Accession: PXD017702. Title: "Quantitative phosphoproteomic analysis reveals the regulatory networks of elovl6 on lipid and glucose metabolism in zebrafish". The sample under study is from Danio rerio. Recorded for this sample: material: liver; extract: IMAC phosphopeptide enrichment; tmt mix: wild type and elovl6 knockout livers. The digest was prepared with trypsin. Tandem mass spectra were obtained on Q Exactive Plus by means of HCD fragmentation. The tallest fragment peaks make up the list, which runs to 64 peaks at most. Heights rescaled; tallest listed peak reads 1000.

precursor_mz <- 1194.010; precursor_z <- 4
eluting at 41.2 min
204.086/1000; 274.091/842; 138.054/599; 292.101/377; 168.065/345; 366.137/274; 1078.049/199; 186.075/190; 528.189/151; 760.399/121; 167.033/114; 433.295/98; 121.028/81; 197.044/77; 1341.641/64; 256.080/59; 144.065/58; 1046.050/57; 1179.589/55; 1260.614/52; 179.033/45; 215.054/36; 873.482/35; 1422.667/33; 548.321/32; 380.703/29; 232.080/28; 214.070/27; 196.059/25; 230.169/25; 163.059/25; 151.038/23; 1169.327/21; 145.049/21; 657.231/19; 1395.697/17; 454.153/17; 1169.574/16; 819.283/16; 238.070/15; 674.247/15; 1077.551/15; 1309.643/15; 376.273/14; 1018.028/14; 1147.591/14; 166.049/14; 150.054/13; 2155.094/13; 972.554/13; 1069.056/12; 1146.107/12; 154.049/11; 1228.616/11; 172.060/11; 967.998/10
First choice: (+229.16)-GN(+2819.97)TSM(+15.99)MIVLPDDGK(+229.16) selected as M+1 (90%)
Modifications: a TMT 6/10/11-plex tag on the N-terminus, an N-glycan of composition HexNAc4Hex7NeuAc3 on N2, oxidation on M5 and a TMT 6/10/11-plex tag on K14 | Monoisotopic mass: 4770.9895 Da | Intensity explained: 84% | Cleavages seen: 6 of 13 | From protein: Alpha-1-antitrypsin precursor (serpina1, Q5SPJ4) | Organism: Danio rerio | Order not fixed by the main ion series: G1-I7, P10-D11
Peak annotations: 138.054 = oxonium HexNAc fragment; 144.065 = oxonium HexNAc fragment; 168.065 = oxonium HexNAc-2H2O; 186.075 = oxonium HexNAc-H2O; 204.086 = oxonium HexNAc; 230.169 = intact tag; 274.091 = oxonium NeuAc-H2O; 292.101 = oxonium NeuAc; 366.137 = oxonium HexHexNAc; 376.273 = y1; 380.703 = y5(2+); 433.295 = y2; 528.189 = oxonium Hex2HexNAc; 548.321 = y3; 657.231 = oxonium HexHexNAcNeuAc; 760.399 = y5; 873.482 = y6; 972.554 = y7; 1078.049 = Y1(2+); 1179.589 = Y2(2+); 1260.614 = Y3(2+); 1341.641 = Y4(2+); 1422.667 = Y5(2+); 2155.094 = Y1